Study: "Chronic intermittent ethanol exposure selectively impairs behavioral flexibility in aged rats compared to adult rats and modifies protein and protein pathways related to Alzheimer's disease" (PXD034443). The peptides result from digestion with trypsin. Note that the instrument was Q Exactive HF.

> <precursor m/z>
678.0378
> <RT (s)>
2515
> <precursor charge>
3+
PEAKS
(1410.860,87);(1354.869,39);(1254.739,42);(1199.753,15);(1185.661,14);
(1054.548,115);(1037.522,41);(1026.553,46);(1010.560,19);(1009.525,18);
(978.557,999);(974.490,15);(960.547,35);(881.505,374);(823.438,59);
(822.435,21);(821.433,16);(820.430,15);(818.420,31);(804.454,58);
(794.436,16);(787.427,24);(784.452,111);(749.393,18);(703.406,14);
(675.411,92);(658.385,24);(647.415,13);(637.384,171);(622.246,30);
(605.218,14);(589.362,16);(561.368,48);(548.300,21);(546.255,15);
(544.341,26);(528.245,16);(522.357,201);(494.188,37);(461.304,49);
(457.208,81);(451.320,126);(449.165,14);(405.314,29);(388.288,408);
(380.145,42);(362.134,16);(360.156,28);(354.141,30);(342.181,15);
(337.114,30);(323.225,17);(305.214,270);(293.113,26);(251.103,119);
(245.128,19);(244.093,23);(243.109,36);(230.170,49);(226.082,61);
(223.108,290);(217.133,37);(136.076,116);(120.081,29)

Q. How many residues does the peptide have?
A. The peptide is 12 residues long.

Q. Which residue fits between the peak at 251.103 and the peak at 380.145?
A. A gap of 129.042 fits glutamate (E), residue mass 129.043.

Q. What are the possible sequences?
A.
* SYENQK[TMTpro]PPFDAK[TMTpro] - 99%

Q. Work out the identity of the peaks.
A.
Imm-F: 120.081
Imm-Y: 136.076
int(PF-28): 217.133
a2: 223.108
int(EN-18): 226.082
int(NQ): 243.109
int(EN): 244.093
int(PF): 245.128
b2: 251.103
int(YE): 293.113
tag ion: 305.214
int(PPF): 342.181
int(PFD): 360.156
b3-18: 362.134
b3: 380.145
y1: 451.320
int(PPFD): 457.208
b4: 494.188
y2: 522.357
int(PPFDA): 528.245
int(QK[TMTpro]): 561.368
b5-17: 605.218
b5: 622.246
y3: 637.384
int(NQK[TMTpro]): 675.411
y4: 784.452
int(ENQK[TMTpro]): 804.454
y5: 881.505
y6-18: 960.547
y6: 978.557
a6: 1026.553
b6-17: 1037.522
b6: 1054.548
y7: 1410.860

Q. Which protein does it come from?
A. NADPH--cytochrome P450 reductase (Por, P00388), residues 268 to 279.

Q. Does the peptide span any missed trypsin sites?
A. Missed sites: 0.

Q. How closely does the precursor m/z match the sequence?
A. The computed m/z is 678.0380; the error is therefore -0.3 ppm.